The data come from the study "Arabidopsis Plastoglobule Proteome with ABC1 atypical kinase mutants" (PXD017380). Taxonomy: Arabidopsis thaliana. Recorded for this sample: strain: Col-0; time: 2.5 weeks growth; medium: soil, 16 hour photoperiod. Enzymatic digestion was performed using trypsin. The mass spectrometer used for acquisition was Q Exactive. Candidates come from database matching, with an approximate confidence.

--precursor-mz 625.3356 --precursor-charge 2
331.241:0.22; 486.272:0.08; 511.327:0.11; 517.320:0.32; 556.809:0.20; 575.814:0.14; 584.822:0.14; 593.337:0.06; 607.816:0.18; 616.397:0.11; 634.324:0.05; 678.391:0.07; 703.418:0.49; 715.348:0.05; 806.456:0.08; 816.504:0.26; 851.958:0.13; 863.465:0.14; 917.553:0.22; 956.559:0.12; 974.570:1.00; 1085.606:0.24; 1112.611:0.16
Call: M[Oxidation]QGTLSVWLAK (confidence 99%)
Monoisotopic mass: 1248.6536 Da
Precursor mass error: +2.4 ppm
Backbone bonds with an ion: 5 of 10
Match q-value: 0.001
Taxon: Arabidopsis thaliana
Precursor neutral mass: 1248.657 Da
Residues whose order the peaks leave open: M1-Q2, S6-V7, W8-K11
What each peak is: 974.57 y9 | 703.42 y6 | 517.32 y4 | 816.50 y7 | 1085.61 y10-17 | 917.55 y8 | 956.56 y9-18 | 486.27 internal LSVW | 593.34 prec-64^2+ | 715.35 b7-18